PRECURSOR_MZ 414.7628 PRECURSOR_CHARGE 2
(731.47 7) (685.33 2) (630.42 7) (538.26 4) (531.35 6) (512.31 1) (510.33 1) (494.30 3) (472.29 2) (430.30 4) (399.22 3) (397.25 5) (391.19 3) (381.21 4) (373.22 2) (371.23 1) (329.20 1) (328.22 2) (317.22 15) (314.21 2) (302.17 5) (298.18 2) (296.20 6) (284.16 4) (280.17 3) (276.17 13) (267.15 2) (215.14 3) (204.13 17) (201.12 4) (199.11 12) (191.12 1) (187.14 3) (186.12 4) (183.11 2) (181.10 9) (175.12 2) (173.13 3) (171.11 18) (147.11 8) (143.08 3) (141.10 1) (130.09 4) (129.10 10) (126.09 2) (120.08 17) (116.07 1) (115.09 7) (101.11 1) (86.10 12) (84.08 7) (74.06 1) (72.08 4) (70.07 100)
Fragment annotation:
- 147.11: y1 +K
- 204.13: y2 +G
- 317.22: y3 +L
- 430.30: y4 +I
- 531.35: y5 +T
- 630.42: y6 +V
- 731.47: y7 +T
- 199.11: b2 +PT
- 298.18: b3 +V
- 399.22: b4 +T
- 512.31: b5 +I
- 129.10: y1-H2O
- 130.09: y1-NH3
- 186.12: y2-H2O
- 181.10: b2-H2O
- 280.17: b3-H2O
- 381.21: b4-H2O
- 494.30: b5-H2O
- 171.11: a2
- 371.23: a4
- 173.13: internal TV-CO
- 183.11: internal TV-H2O
- 187.14: internal TI-CO
- 201.12: internal TV
- 215.14: internal TI
- 284.16: internal TVT-H2O
- 296.20: internal VTI-H2O
- 302.17: internal TVT
- 314.21: internal VTI
- 328.22: internal TIL
- 70.07: imm(P)
- 72.08: imm(V)
- 74.06: imm(T)
- 84.08: imm(K-NH3)
- 86.10: imm(L/I)
- 101.11: imm(K)
Suggested sequence: PTVTILGK
Estimated confidence: confident, 99%
Alternative assignments: nothing close
Molecular formula: C38H69N9O11; Calculated monoisotopic mass: 827.5117 Da; Share of listed intensity explained: 81%; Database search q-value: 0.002; Residues the ladder does not order: none

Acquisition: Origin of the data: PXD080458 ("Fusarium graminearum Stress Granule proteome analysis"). The origin of the sample is Fusarium graminearum. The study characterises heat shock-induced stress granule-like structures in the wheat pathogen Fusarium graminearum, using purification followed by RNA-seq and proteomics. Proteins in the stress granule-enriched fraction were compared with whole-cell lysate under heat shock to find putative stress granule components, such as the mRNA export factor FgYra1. Recorded for this sample: extract: stress granule-enriched fraction. Digest: trypsin. What were the spectra measured on? Q Exactive.